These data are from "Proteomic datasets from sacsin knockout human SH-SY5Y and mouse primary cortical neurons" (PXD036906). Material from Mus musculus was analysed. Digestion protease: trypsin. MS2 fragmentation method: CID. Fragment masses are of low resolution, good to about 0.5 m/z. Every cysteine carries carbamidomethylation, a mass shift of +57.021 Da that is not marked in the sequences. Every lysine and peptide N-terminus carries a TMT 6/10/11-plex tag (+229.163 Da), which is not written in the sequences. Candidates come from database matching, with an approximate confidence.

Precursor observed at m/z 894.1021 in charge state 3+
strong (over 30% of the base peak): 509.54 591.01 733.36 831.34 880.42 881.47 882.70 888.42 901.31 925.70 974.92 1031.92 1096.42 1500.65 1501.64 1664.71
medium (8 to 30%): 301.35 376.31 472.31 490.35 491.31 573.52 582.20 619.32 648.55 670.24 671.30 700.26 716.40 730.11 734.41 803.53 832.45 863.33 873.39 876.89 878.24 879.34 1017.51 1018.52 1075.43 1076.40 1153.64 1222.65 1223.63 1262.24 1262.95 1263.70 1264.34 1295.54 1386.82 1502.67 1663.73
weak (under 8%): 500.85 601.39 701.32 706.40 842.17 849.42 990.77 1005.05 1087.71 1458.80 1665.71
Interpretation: LENNMPFFYDYHFNENK (high, 99%)
PTMs: only the fixed ones | Calculated mass: 2679.2834 Da | From protein: HECT domain E3 ubiquitin protein ligase 4 (Hectd4, E9Q2E4) | Location: 1403-1419
Explained peaks:
y1	376.31
b2 or y2-18	472.31
y2	490.35
y6^2+	509.54
y7^2+	591.01
y3-18	601.39
y3	619.32
y8^2+	648.55
b4	700.26
b4 M+1	701.32
y4-17	716.40
y9^2+	730.11
y4	733.36
y4 M+1	734.41
y10^2+	803.53
b5	831.34
y5-17	863.33
y11^2+	876.89
y5	880.42
y5 M+1	881.47
precursor-18^3+	888.42
b12^2+	901.31
y12^2+	925.70
b13^2+	974.92
y13^2+	990.77
y6	1017.51
y6 M+1	1018.52
b14^2+	1031.92
b7	1075.43
b7 M+1	1076.40
b15^2+	1096.42
b8	1222.65
b8 M+1	1223.63
y8	1295.54
y9	1458.80
b10	1500.65
b10 M+1	1501.64
b11	1663.73
b11 M+1	1664.71